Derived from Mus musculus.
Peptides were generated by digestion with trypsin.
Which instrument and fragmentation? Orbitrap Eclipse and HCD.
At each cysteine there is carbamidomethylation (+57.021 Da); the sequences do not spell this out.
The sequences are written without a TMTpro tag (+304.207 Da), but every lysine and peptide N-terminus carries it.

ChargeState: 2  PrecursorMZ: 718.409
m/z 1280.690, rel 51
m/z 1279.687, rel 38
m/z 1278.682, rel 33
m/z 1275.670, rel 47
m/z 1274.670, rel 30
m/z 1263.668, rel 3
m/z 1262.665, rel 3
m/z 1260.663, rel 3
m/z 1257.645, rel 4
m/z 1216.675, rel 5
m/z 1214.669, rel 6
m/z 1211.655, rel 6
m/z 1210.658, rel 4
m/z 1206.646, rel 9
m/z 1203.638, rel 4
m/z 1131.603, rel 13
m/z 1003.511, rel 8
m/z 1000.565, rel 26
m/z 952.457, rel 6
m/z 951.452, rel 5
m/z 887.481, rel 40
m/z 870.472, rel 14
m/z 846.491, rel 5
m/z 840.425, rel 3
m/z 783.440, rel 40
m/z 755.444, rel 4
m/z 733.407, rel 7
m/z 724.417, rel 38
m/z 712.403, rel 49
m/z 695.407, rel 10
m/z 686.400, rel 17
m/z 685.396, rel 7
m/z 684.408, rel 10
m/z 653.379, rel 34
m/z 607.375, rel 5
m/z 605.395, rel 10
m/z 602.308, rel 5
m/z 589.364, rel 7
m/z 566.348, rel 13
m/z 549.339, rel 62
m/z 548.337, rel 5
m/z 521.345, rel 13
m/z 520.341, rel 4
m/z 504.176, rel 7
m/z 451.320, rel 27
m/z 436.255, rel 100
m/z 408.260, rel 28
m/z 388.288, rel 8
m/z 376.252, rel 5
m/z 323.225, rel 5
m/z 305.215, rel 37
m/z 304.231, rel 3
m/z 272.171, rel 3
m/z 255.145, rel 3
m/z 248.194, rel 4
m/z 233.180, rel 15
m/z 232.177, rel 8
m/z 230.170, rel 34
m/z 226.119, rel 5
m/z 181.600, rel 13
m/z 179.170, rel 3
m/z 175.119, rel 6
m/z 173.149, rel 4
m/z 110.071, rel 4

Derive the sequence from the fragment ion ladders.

The precursor sits at m/z 718.409 with charge 2+, so the neutral mass is 1434.803 Da.

y series, C-terminal residue first, counted from water plus a proton (19.018):
y1 451.320: +432.302 = K(+304.21)
y2 566.348: +115.028 = maybe D
y3 653.379: +87.031 = S
y4 724.417: +71.038 = A
y5 887.481: +163.064 = Y
y6 1000.565: +113.084 = L/I
Interval from the last y ion to the full peptide (MH+): 435.25 = M with the terminal +304.21

Start at 1.007 (a proton) and follow the b series from the N-terminus:
b1 436.255: +435.248 = M with the terminal +304.21
b2 549.339: +113.084 = L/I
b3 712.403: +163.064 = Y
b4 783.440: +71.037 = A
b5 870.472: +87.032 = S
Going from the last b ion to the whole peptide (MH+ minus water): 547.33 = a gap that could be D + K(+304.21)

Together the steps give MLYAS[115.028 Da]K, with each open stretch written as its mass. L stands for leucine or isoleucine, which have the same mass.

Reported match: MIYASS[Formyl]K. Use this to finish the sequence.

Gap 115.028 -> S[Formyl] (115.027)
The whole peptide comes to 1434.804 Da, against 1434.803 measured.

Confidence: 90%
Ions assigned:
451.320  y1
566.348  y2
653.379  y3
724.417  y4
887.481  y5
1000.565  y6
436.255  b1
549.339  b2
712.403  b3
783.440  b4
870.472  b5
548.337  y2-H2O
408.260  a1
521.345  a2
684.408  a3
755.444  a4
305.215  intact tag